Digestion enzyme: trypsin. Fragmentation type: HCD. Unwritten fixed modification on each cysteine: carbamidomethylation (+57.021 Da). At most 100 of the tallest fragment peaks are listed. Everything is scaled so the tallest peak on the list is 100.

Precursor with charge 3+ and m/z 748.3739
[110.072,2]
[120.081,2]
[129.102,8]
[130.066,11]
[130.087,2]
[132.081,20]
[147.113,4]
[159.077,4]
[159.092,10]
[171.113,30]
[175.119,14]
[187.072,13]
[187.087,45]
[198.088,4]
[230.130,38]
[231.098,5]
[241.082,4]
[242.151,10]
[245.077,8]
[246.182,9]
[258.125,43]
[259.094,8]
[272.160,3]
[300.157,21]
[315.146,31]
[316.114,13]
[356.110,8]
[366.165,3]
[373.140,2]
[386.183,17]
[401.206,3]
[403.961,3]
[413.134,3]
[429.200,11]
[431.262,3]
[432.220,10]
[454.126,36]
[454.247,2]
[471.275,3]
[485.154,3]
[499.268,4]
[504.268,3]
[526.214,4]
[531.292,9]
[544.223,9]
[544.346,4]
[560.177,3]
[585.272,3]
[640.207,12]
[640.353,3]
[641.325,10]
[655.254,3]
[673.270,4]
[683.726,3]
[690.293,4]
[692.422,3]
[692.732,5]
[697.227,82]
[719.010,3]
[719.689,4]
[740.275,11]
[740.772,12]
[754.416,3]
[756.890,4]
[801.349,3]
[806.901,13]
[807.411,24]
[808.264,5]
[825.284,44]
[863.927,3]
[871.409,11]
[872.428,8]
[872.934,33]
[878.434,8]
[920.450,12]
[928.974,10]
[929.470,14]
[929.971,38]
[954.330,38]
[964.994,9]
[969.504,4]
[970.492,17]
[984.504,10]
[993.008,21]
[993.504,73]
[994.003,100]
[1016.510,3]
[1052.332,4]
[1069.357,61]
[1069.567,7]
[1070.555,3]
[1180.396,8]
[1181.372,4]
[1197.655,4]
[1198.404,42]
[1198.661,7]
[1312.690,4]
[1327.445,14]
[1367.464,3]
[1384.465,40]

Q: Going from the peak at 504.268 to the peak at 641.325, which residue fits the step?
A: A difference of 137.057 is observed; it matches histidine (H), residue mass 137.059.

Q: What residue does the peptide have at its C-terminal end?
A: Lysine, K.

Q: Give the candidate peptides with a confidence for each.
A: AWGAIMTEADKVSELHQ(+0.98)EVK [secure]

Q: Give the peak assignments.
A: immonium H 110.072, y1-H2O+ 129.102, y1-NH3+ 130.087, y1+ 147.113, immonium W 159.092, a2+ 230.130, int. GAI 242.151, y2+ 246.182, b2+ 258.125, b3+ 315.146, int. EAD 316.114, b4+ 386.183, a5+ 471.275, b5+ 499.268, y4+ 504.268, y5+ 641.325, y6+ 754.416, y13++ 756.890, y14++ 807.411, y15-H2O++ 863.927, y15++ 872.934, y16-H2O++ 920.450, y16++ 929.470, y17++ 964.994, y8+ 970.492, y18-H2O++ 984.504, y18++ 993.504, y18++ 13C 994.003, y9+ 1069.567, y10+ 1197.655, y11+ 1312.690

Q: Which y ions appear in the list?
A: y1, y2, y4, y5, y6, y8, y9, y10, y11, y13, y14, y15, y16, y17 and y18.

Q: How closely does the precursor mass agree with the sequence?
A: The m/z should be 748.3719 in theory, so the error is +2.6 ppm.